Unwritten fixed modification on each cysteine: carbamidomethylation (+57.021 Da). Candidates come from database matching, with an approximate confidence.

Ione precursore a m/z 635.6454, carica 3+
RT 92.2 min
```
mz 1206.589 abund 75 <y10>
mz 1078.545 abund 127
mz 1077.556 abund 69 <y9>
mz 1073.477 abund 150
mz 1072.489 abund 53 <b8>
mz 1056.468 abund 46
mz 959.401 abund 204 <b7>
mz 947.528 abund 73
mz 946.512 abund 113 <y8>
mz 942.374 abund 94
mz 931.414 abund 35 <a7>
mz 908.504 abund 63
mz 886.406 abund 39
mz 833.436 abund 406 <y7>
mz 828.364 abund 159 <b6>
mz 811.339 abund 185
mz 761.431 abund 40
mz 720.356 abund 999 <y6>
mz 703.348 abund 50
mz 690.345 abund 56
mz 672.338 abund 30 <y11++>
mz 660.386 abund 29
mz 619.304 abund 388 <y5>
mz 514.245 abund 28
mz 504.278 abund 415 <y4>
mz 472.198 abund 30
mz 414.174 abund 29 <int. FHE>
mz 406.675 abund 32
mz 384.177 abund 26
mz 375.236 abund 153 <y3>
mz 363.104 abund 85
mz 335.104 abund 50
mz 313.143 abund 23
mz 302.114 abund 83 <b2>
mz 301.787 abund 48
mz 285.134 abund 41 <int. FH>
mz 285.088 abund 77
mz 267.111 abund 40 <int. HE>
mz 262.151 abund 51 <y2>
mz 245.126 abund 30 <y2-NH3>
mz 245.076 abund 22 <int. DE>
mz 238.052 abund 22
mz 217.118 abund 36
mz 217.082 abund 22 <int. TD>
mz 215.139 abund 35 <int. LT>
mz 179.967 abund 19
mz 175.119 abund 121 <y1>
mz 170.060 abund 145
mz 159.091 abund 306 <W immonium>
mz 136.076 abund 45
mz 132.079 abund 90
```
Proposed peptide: WDLFHEMLLTDELSR
Certainty: confident
PTMs: none; Mass error: +0.3 ppm; Intensity explained: 69%; Bonds covered: 12 of 14; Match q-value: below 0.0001; Source protein: Cytochrome b5 heme-binding domain-containing protein (SMACR_08743, A0A8S9A0V0); Protein positions: 213-227; Measured neutral mass: 1903.914 Da; Stretches of unproven order: W1-D2, L3-F4

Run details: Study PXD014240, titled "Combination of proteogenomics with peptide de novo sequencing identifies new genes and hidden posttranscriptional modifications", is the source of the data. Organism: Sordaria macrospora. Sample conditions: strain: R19027 (wild type); genotype: wild type; genome: PRJNA391581; material: mycelium; time: 7 days; medium: BMM liquid medium; method: trypsin digestion, pH 8. The enzyme used for digestion was trypsin.